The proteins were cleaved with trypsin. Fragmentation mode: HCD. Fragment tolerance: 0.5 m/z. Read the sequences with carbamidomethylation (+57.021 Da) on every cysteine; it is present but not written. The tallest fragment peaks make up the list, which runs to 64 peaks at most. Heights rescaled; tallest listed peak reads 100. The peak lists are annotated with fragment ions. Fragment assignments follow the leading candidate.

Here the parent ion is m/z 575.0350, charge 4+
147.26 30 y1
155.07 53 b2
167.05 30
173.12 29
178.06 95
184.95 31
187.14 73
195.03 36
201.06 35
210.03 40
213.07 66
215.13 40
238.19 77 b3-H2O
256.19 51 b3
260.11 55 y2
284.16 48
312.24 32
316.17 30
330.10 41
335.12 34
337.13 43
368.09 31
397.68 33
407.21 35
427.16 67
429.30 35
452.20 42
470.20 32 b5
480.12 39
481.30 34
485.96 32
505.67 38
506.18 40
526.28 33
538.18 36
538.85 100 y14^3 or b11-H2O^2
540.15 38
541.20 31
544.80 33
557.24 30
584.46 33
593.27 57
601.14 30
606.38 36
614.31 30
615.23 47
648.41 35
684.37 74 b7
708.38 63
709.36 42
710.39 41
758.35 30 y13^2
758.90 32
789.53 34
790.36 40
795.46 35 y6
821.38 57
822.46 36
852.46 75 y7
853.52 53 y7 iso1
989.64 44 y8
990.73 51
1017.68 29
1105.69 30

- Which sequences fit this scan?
  GPTVDVDVPDVDVHGPDWHLK
Conf.: 99%
Could also be: nothing close

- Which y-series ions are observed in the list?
  y1, y2, y6, y7, y8 and y13.

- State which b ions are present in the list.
  b2, b3, b5 and b7.

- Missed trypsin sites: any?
  No missed sites.

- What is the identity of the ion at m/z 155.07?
  m/z 155.07 is b2: the first 2 residues (GP), charge 1+.